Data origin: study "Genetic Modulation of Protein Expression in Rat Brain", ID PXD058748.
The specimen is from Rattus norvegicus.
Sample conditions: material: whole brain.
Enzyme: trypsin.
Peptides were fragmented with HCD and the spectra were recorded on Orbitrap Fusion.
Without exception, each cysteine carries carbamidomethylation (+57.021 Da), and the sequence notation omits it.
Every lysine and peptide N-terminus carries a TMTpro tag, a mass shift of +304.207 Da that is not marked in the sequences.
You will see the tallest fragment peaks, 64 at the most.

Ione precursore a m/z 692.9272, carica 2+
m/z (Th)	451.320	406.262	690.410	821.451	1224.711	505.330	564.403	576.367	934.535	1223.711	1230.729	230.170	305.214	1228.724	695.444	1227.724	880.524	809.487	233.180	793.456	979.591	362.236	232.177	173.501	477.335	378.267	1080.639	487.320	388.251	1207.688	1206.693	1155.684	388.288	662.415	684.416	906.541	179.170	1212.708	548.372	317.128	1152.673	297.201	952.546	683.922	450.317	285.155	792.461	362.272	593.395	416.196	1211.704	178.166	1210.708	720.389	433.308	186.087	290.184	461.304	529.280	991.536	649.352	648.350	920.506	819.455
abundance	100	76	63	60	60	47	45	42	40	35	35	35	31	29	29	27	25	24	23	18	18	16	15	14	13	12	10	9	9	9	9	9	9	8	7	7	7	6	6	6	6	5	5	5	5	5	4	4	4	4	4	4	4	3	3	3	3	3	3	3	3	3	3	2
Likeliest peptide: TVANMIK
Est. probability: 99%
Elemental formula: C49[13C]14H111N11[15N]4O16S; Intensity explained: 63%; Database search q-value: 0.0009; Precursor neutral mass: 1383.840 Da; Stretches of unproven order: none
Matched peaks:
* 451.32 = y1 +K
* 564.40 = y2 +I
* 695.44 = y3 +M
* 809.49 = y4 +N
* 880.52 = y5 +A
* 979.59 = y6 +V
* 406.26 = b1 +T
* 505.33 = b2 +V
* 576.37 = b3 +A
* 690.41 = b4 +N
* 821.45 = b5 +M
* 934.54 = b6 +I
* 433.31 = y1-H2O
* 792.46 = y4-NH3
* 487.32 = b2-H2O
* 378.27 = a1
* 477.34 = a2
* 548.37 = a3
* 662.42 = a4
* 793.46 = a5
* 906.54 = a6
* 683.92 = prec-H2O++
* 684.42 = prec-NH3++
* 186.09 = internal AN
* 285.16 = internal VAN
* 317.13 = internal ANM
* 416.20 = internal VANM
* 305.21 = whole tag